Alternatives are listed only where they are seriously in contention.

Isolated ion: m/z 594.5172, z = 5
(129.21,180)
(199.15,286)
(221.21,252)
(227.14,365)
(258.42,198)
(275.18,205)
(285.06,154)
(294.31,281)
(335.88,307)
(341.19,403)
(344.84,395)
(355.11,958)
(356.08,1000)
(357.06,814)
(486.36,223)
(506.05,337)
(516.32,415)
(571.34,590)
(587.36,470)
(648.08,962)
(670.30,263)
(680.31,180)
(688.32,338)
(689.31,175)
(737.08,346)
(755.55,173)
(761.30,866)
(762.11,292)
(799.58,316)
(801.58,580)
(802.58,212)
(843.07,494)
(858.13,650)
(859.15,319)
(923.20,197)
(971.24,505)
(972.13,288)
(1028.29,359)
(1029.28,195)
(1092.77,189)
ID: HHLGAATPENPEIELLRLELAEMKEK
Probability correct: 0.90
Molecular formula: C130H214N36O41S
Precursor error: +0.3 ppm
Matched intensity: 47%
Protein match: c-Myc-binding protein (Mycbp, Q9EQS3)
Ions assigned: 737.08 [y12 2+] | 801.58 [y13 2+] | 858.13 [y14 2+] | 971.24 [y16 2+] | 648.08 [y16 3+] | 1028.29 [y17 2+] | 1092.77 [y18 2+] | 761.30 [y19 3+] | 275.18 [b2] | 516.32 [b5] | 587.36 [b6] | 294.31 [b6 2+] | 688.32 [b7] | 344.84 [b7 2+] | 670.30 [b7-H2O] | 129.21 [y1-H2O or b2-H2O 2+] | 680.31 [y11 2+ or y17-NH3 3+] | 689.31 [b7 13C]

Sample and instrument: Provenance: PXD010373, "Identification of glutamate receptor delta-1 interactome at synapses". Sample: Mus musculus. Proteins were digested with trypsin. Acquired on Orbitrap Fusion Lumos with HCD. Fragment m/z values are accurate only to about 0.5.